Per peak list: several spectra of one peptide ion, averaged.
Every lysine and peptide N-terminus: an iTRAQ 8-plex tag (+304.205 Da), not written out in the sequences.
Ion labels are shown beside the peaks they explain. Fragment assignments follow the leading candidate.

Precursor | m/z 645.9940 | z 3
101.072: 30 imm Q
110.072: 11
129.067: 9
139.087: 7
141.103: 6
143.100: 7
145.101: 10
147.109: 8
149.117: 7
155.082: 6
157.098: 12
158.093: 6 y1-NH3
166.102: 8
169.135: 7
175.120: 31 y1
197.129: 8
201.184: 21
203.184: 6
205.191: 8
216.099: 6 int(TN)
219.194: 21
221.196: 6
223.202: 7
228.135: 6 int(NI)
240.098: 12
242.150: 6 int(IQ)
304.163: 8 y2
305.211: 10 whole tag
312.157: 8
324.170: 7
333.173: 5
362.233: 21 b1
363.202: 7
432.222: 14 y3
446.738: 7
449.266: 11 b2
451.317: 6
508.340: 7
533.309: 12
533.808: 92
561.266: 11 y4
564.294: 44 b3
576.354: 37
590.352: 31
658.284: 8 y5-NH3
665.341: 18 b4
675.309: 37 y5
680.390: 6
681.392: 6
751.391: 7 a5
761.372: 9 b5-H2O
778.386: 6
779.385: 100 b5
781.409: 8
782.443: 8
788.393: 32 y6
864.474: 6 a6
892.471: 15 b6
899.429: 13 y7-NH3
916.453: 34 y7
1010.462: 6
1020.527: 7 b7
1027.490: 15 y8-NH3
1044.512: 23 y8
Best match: GSDTNIQQLNEQER
How sure: 0.99
Runners-up: none
Intensity explained: 54%
Species: Escherichia coli
Order not fixed by the main ion series: none

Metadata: Taxonomy: Escherichia coli. Method used for fragmentation: HCD.